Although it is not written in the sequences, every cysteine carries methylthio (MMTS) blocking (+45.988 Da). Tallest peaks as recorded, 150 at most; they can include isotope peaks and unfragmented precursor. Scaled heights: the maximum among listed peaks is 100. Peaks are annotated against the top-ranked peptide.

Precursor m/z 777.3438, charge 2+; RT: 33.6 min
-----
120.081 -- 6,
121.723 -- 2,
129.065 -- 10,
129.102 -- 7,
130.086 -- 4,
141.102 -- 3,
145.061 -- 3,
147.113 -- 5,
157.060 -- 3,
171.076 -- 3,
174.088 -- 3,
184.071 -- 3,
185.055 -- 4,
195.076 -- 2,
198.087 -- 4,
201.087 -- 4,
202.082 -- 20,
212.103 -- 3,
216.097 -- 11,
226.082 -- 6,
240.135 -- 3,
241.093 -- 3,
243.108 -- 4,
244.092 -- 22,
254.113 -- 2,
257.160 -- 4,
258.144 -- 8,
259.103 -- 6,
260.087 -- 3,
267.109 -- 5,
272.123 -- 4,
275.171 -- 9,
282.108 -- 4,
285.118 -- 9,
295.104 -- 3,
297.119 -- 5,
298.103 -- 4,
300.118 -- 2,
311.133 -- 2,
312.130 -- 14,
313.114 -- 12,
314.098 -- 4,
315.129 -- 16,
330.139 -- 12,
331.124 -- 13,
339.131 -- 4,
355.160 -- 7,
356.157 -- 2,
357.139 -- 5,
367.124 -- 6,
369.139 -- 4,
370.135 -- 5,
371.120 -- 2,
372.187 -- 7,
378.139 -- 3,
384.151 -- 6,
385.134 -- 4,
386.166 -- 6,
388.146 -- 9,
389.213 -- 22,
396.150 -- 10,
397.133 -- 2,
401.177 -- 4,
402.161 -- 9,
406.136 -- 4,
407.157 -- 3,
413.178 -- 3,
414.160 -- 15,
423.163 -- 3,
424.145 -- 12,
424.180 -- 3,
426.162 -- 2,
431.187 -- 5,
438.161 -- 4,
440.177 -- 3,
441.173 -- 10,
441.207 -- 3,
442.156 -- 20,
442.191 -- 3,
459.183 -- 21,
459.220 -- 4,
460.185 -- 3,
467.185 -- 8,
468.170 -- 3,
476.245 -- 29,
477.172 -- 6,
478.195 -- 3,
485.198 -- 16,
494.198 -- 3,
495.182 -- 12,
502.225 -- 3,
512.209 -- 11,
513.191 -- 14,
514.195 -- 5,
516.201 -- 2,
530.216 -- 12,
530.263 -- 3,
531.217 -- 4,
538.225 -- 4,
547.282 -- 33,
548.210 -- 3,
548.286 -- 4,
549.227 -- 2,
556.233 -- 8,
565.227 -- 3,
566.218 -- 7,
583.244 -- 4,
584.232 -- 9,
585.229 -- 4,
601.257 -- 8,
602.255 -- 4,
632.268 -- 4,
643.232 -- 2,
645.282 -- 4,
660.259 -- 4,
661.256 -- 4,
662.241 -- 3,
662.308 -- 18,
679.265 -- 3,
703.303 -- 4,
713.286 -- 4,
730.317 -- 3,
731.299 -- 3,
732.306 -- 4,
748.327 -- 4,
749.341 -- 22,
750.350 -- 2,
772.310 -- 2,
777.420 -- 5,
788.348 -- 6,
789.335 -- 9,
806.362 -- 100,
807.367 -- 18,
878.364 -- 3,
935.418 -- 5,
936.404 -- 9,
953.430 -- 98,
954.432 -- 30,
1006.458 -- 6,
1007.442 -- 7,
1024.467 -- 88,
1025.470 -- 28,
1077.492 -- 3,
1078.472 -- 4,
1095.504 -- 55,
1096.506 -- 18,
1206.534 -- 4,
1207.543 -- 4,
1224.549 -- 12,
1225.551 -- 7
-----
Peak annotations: 147.113 [y1], 275.171 [y2], 389.213 [y3], 476.245 [y4], 547.282 [y5], 662.308 [y6], 749.341 [y7], 806.362 [y8], 953.430 [y9], 1024.467 [y10], 1095.504 [y11], 1224.549 [y12], 129.065 [b2], 216.097 [b3], 330.139 [b4], 459.183 [b5], 530.216 [b6], 601.257 [b7], 748.327 [b8], 129.102 [y1-18], 130.086 [y1-17], 257.160 [y2-18], 258.144 [y2-17], 372.187 [y3-17], 459.220 [y4-17], 645.282 [y6-17], 788.348 [y8-18], 789.335 [y8-17], 935.418 [y9-18], 936.404 [y9-17], 1006.458 [y10-18], 1007.442 [y10-17], 1077.492 [y11-18], 1078.472 [y11-17], 1206.534 [y12-18], 198.087 [b3-18], 312.130 [b4-18], 313.114 [b4-17], 441.173 [b5-18], 442.156 [b5-17], 512.209 [b6-18], 513.191 [b6-17], 583.244 [b7-18], 584.232 [b7-17], 730.317 [b8-18], 731.299 [b8-17], 431.187 [a5], 502.225 [a6], 145.061 [internal-GS], 174.088 [internal-SN-28], 184.071 [internal-SN-18], 201.087 [internal-EA], 202.082 [internal-SN], 226.082 [internal-NE-18], 241.093 [internal-GSN-18], 243.108 [internal-NQ], 244.092 [internal-NE], 254.113 [internal-EAA-18], 259.103 [internal-GSN], 260.087 [internal-GSD], 272.123 [internal-EAA], 297.119 [internal-NEA-18], 315.129 [internal-NEA], 331.124 [internal-SNE], 386.166 [internal-NEAA], 388.146 [internal-GSNE], 401.177 [internal-ASNQ], 402.161 [internal-SNEA], 407.157 [internal-FGSD], 120.081 [imm(F)], 460.185 [b5 13C], 514.195 [b6-17 13C], 531.217 [b6 13C], 548.286 [y5 13C], 585.229 [b7-17 13C], 602.255 [b7 13C], 750.350 [y7 13C], 807.367 [y8 13C], 954.432 [y9 13C], 1025.470 [y10 13C], 1096.506 [y11 13C], 1207.543 [y12-18 13C], 1225.551 [y12 13C]
Possible identities:
1) AGSNEAAFGSDASNQK	almost certain, 99%
PTMs: none | Chemical formula: C62H96N20O27 | Monoisotopic mass: 1552.6754 Da | Cleavages seen: 14 of 15 | Precursor neutral mass: 1552.673 Da

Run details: Sample organism: Marchantia polymorpha. Digestion protease: trypsin. MS/MS on Orbitrap Exploris 480, fragmentation by HCD.